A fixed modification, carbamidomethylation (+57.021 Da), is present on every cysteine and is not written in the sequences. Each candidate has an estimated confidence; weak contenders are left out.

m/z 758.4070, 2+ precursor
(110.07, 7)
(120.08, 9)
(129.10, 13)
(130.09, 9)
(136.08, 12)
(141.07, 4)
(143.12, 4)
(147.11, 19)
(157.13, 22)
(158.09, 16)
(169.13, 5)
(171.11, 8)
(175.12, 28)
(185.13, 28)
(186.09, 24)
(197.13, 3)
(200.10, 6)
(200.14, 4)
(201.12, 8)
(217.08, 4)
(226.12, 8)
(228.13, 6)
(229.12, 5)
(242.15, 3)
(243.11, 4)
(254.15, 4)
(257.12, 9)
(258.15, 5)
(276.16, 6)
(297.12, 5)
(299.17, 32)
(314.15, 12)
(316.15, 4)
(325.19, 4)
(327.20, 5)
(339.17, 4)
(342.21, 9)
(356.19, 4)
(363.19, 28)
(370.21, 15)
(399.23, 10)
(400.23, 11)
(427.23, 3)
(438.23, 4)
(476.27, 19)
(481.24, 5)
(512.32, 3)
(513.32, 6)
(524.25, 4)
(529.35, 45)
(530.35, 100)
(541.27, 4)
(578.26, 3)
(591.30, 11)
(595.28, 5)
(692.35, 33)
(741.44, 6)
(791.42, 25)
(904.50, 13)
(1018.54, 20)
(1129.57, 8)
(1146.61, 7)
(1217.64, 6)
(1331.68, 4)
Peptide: LANAQNLVTDISEK - confident
Elemental formula: C64H110N18O24
Error: +3.6 ppm
Share of listed intensity explained: 59%
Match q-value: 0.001
Neutral mass: 1514.799 Da
Specificity: one end was not made by the enzyme
Order taken from the database: L1-A2
What each peak is:
* 147.11 = y1+
* 276.16 = y2+
* 363.19 = y3+
* 476.27 = y4+
* 591.30 = y5+
* 692.35 = y6+
* 791.42 = y7+
* 904.50 = y8+
* 1018.54 = y9+
* 1146.61 = y10+
* 1217.64 = y11+
* 1331.68 = y12+
* 185.13 = b2+
* 299.17 = b3+
* 370.21 = b4+
* 129.10 = y1-H2O+
* 130.09 = y1-NH3+
* 258.15 = y2-H2O+
* 1129.57 = y10-NH3+
* 481.24 = b5-NH3+
* 595.28 = b6-NH3+
* 157.13 = a2+
* 342.21 = a4+
* 158.09 = int AN-CO
* 186.09 = int AN
* 200.10 = int AQ
* 200.14 = int NL-CO
* 201.12 = int VT
* 217.08 = int TD
* 228.13 = int NL
* 229.12 = int DI
* 257.12 = int ANA
* 314.15 = int NAQ
* 316.15 = int VTD
* 327.20 = int NLV
* 356.19 = int QNL
* 427.23 = int AQNL

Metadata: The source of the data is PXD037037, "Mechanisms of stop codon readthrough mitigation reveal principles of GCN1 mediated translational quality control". The study covers Caenorhabditis elegans and Homo sapiens. Digestion of the proteins employed trypsin. For these measurements the instrument was Q Exactive HF and fragmentation was done by HCD.